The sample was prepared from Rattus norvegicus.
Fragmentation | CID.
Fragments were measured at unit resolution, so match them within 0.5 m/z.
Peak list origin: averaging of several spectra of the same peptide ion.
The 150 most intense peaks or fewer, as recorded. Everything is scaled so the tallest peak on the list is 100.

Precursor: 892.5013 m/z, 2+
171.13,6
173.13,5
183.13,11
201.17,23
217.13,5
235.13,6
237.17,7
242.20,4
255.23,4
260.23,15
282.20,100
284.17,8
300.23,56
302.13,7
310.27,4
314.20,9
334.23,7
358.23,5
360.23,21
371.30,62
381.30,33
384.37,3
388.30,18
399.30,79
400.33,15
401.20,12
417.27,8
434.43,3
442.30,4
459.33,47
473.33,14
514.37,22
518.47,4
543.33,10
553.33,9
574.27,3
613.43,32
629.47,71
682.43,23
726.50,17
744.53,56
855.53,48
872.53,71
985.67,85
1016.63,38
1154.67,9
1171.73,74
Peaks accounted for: y2 260.23, y3 388.30, y4 459.33, y6 629.47, y7 744.53, y8 872.53, y9 985.67, y10 1171.73, b2 201.17, b3 300.23, b4 399.30, b6 613.43, y2-H2O 242.20, y4-NH3 442.30, y7-H2O 726.50, y8-NH3 855.53, y10-NH3 1154.67, b2-H2O 183.13, b3-H2O 282.20, b4-H2O 381.30, a2 173.13, a4 or y3-NH3 371.30, b4 iso1 400.33
Putative peptide: VTVVVDWLQDGLAQIK (99%)
PTMs: none | Cleavages seen: 11 of 15 | Order taken from the database: V1-T2, V5-D6, G11-L12, I15-K16